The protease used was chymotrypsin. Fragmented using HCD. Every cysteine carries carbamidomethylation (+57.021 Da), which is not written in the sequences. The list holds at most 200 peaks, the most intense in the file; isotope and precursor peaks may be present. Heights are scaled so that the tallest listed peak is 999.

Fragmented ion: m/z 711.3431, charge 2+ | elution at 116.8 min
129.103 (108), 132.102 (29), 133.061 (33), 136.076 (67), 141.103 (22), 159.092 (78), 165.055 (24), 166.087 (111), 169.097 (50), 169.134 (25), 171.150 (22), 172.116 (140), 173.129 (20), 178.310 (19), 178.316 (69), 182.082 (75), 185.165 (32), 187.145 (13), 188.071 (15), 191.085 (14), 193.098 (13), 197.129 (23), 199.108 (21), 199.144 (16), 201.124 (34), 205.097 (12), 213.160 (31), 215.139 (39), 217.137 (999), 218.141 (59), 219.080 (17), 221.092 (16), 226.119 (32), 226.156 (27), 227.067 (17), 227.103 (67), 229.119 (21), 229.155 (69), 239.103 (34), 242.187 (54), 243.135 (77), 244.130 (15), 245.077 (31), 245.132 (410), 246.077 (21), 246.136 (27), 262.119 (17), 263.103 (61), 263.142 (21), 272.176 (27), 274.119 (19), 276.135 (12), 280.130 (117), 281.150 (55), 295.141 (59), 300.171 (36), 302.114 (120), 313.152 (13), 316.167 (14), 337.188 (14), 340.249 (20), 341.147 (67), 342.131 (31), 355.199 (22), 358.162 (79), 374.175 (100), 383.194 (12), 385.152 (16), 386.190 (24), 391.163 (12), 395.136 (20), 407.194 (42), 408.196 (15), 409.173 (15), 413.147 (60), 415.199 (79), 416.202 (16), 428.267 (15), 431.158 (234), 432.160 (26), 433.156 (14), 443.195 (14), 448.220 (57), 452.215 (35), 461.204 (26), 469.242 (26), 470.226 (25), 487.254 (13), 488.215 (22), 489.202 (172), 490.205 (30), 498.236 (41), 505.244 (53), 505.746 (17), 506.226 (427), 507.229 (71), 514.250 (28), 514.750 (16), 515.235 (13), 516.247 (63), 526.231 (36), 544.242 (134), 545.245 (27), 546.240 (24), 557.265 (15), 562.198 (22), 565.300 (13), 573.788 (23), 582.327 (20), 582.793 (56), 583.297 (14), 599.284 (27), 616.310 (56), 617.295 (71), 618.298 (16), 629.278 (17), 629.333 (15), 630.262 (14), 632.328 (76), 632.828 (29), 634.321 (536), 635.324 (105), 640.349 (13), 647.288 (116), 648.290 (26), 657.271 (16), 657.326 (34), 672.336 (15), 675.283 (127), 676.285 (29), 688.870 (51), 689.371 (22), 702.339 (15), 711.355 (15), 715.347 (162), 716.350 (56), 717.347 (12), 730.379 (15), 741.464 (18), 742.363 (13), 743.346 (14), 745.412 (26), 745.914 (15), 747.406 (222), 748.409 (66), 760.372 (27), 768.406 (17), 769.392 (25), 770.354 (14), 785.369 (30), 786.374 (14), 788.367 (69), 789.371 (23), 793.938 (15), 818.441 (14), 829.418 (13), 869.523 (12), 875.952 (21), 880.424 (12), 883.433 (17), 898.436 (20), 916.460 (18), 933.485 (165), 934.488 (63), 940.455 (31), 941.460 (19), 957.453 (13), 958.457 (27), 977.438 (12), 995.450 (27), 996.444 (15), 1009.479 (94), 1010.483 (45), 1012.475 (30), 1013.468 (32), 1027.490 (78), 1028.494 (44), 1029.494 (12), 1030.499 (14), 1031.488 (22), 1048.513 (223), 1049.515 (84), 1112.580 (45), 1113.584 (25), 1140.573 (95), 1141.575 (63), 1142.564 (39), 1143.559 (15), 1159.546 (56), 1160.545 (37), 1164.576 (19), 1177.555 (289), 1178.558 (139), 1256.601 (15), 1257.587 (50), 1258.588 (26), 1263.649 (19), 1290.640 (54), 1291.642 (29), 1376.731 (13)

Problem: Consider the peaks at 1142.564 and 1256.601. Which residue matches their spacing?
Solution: Gap: 114.037 | Match: asparagine (N) | Residue mass: 114.043

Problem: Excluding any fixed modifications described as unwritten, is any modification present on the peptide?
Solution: None to report.

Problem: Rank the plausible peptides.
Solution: MLEDWIKPENF
Conf.: firm
Other contenders: none in contention

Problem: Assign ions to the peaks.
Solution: 159.09 (imm W) | 166.09 (y1) | 199.11 (PE-CO internal) | 215.14 (LE-CO internal) | 217.14 (a2) | 218.14 (a2 isotope) | 226.16 (KP internal) | 227.07 (ED-H2O internal) | 227.10 (PE internal) | 242.19 (IK internal) | 243.14 (LE internal) | 245.08 (ED internal) | 245.13 (b2) | 246.14 (b2 isotope) | 262.12 (y2-H2O) | 263.10 (y2-NH3) | 272.18 (WI-CO internal) | 274.12 (DW-CO internal) | 280.13 (y2) | 300.17 (WI internal) | 302.11 (DW internal) | 337.19 (KPE-H2O internal) | 341.15 (PEN internal) | 355.20 (KPE internal) | 358.16 (LED internal) | 374.18 (b3) | 391.16 (y3-H2O) | 409.17 (y3) | 413.15 (EDW-H2O internal) | 415.20 (DWI internal) | 416.20 (DWI internal isotope) | 428.27 (WIK internal) | 431.16 (EDW internal) | 432.16 (EDW internal isotope) | 461.20 (a4) | 469.24 (KPEN internal) | 488.22 (y4-H2O) | 489.20 (b4) | 490.21 (b4 isotope) | 506.23 (y4) | 507.23 (y4 isotope) | 516.25 (y8-NH3^2+) | 544.24 (LEDW internal) | 545.25 (LEDW internal isotope) | 616.31 (y5-H2O) | 617.30 (y5-NH3) | 618.30 (y5-NH3 isotope) | 634.32 (y5) | 635.32 (y5 isotope) | 647.29 (a5) | 648.29 (a5 isotope) | 657.27 (b5-H2O) | 675.28 (b5) | 676.29 (b5 isotope) | 702.34 (parent-H2O^2+) | 730.38 (y6-NH3) | 747.41 (y6) | 748.41 (y6 isotope) | 760.37 (a6) | 770.35 (b6-H2O) | 788.37 (b6) | 789.37 (b6 isotope) | 916.46 (b7) | 933.49 (y7) | 934.49 (y7 isotope) | 1030.50 (y8-H2O) | 1031.49 (y8-NH3) | 1048.51 (y8) | 1049.52 (y8 isotope) | 1142.56 (b9) | 1143.56 (b9 isotope) | 1159.55 (y9-H2O) | 1160.55 (y9-H2O isotope) | 1177.56 (y9) | 1178.56 (y9 isotope) | 1256.60 (b10) | 1290.64 (y10) | 1291.64 (y10 isotope)